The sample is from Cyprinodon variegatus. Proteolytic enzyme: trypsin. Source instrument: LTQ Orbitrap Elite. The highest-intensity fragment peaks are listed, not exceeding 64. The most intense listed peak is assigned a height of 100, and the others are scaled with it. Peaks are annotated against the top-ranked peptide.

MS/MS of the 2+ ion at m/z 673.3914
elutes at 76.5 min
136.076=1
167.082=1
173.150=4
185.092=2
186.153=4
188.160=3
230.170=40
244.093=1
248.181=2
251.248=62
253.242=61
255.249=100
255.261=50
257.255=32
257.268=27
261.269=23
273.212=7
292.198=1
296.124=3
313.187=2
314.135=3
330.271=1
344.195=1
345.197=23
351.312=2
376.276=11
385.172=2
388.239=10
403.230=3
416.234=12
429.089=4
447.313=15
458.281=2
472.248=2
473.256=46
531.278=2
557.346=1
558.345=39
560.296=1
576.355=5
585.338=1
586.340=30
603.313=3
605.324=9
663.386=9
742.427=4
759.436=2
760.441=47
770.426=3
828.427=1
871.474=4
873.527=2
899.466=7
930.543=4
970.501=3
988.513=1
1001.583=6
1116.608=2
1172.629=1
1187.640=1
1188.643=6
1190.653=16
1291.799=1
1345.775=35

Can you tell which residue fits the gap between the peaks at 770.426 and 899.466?
The spacing comes out at 129.040. That corresponds to glutamate (E), residue mass 129.043.

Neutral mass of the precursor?
Neutral mass = 2 × (m/z − 1.00728) = 1344.768 Da.

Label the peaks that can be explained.
376.276 → y(1)
447.313 → y(2)
576.355 → y(3)
663.386 → y(4)
760.441 → y(5)
873.527 → y(6)
930.543 → y(7)
1001.583 → y(8)
345.197 → b(1)
416.234 → b(2)
473.256 → b(3)
586.340 → b(4)
770.426 → b(6)
899.466 → b(7)
970.501 → b(8)
558.345 → y(3)-H2O
742.427 → y(5)-H2O
388.239 → a(2)
871.474 → a(7)
1345.775 → precursor
296.124 → int. PSE-H2O
314.135 → int. PSE
385.172 → int. PSEA
230.170 → tag ion

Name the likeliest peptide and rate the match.
1. (tmt)-DAGLPSEAK(tmt)	0.99